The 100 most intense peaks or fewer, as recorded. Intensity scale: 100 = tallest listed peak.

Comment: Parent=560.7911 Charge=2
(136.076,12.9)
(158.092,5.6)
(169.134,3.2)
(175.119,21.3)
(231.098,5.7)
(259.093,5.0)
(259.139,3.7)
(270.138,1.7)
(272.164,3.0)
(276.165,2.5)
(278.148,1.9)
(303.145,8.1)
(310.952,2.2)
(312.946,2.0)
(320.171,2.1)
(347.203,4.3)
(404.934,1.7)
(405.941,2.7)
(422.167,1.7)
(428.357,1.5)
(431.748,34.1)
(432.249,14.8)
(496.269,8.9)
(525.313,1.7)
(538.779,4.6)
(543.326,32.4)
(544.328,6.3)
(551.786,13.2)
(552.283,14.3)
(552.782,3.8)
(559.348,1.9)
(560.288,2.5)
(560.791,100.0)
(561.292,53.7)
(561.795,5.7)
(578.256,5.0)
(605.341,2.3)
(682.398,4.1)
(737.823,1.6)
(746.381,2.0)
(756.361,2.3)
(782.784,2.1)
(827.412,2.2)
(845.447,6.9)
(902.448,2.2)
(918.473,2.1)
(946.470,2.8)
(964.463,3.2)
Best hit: EEYRPVATR (prob. 98%)
Elemental formula: C48H77N15O16; Calculated mass: 1119.5673 Da; Precursor mass error: +0.3 ppm; Matched intensity: 87%; Species: Salpingoeca rosetta; Measured neutral mass: 1119.568 Da; Order taken from the database: Y3-R4, P5-V6
Assignments:
m/z 136.076: Y immonium
m/z 158.092: y1-NH3
m/z 175.119: y1
m/z 231.098: a2
m/z 259.093: b2
m/z 259.139: y2-NH3
m/z 272.164: y5^2
m/z 276.165: y2
m/z 320.171: internal YR
m/z 347.203: y3
m/z 431.748: y7^2
m/z 432.249: y7^2 isotope
m/z 496.269: y8^2
m/z 525.313: y5-H2O
m/z 543.326: y5
m/z 544.328: y5 isotope
m/z 551.786: parent-H2O^2
m/z 552.283: parent-NH3^2
m/z 552.782: parent-NH3^2 isotope
m/z 560.791: parent^2
m/z 561.292: parent^2 isotope
m/z 561.795: parent^2 2nd isotope
m/z 578.256: b4
m/z 682.398: y6-NH3
m/z 756.361: b6-H2O
m/z 827.412: b7-H2O
m/z 918.473: a8
m/z 946.470: b8

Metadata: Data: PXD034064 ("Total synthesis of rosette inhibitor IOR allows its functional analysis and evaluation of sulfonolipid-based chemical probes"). The digesting enzyme was trypsin.